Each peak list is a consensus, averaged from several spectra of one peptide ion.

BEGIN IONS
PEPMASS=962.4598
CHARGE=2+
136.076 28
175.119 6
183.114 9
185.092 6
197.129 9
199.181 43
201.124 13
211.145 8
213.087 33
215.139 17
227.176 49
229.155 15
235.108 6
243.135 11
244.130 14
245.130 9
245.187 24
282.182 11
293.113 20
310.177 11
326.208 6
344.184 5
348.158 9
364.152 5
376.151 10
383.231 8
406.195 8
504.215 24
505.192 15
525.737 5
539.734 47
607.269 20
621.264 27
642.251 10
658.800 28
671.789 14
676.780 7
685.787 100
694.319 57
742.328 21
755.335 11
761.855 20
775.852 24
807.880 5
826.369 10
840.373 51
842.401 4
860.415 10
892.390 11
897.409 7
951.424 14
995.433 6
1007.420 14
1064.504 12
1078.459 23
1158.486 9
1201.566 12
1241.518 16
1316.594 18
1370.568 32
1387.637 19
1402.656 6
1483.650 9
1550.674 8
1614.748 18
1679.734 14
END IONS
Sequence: Q[-17.0265]VVPDYEHLHDAYELL, 0.99
PTMs: cyclisation to pyroglutamate on Q1; Monoisotopic mass: 1922.9050 Da; Explained intensity: 51%
Assignments: immonium Y (136.08), a2 (183.11), int(PD-CO) (185.09), int(VP) (197.13), int(PD) (213.09), int(EL-CO) (215.14), y2-H2O (227.18), int(AY) (235.11), int(EL) (243.14), y2 (245.19), a3 (282.18), int(YE) (293.11), b3 (310.18), int(AYE) (364.15), int(PDY) (376.15), int(YEL) (406.20), int(PDYE) (505.19), int(PDYEH) (642.25), b11++ (658.80), b12++ (694.32), int(PDYEHL) (755.34), b13++ (775.85), y13++ (807.88), b14++ (840.37), y7-H2O (842.40), y7 (860.42), b8 (951.42), b9 (1064.50), b10 (1201.57), b11 (1316.59), b12 (1387.64), y11 (1402.66), y13 (1614.75), b14 (1679.73)

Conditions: The biological material was derived from Escherichia coli. Spectra were acquired by HCD fragmentation.